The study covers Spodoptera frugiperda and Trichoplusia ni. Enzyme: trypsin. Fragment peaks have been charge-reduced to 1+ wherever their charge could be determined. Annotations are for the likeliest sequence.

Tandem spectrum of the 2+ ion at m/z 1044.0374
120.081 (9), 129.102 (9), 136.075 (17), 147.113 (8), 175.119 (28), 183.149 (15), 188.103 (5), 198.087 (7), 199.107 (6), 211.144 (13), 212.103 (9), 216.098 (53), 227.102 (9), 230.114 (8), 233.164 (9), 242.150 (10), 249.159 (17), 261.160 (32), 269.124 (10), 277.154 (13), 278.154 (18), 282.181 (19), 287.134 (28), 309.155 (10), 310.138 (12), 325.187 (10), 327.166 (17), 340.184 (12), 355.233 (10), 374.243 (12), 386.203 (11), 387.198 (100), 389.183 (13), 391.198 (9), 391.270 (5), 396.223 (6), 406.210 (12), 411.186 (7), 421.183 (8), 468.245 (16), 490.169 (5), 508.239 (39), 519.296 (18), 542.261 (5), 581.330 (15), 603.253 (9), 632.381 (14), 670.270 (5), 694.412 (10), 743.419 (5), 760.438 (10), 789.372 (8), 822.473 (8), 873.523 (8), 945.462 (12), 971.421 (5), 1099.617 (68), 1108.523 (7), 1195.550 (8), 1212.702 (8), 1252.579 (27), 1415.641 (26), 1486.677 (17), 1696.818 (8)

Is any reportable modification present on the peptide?
Yes, the peptide bears oxidation on M5.

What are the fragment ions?
1099.617 y9
216.098 b2
287.134 b3
519.296 y4
278.154 y2
468.245 int PEIQ
581.330 int PEIQL
632.381 y5
389.183 y3-NH3
340.184 int LPE
406.210 y3
386.203 b4
694.412 int PEIQLL
269.124 b3-H2O
325.187 int NLP
760.438 y6
355.233 int IQL
129.102 y1-H2O
873.523 y7
147.113 y1
1212.702 y10
198.087 b2-H2O
490.169 int M[+15.9949]NNN
971.421 b9-NH3
188.103 a2

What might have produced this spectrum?
- NTAVM[+15.9949]NNNLPEIQLLQMK, 0.99

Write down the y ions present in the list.
y1, y2, y3, y4, y5, y6, y7, y9 and y10.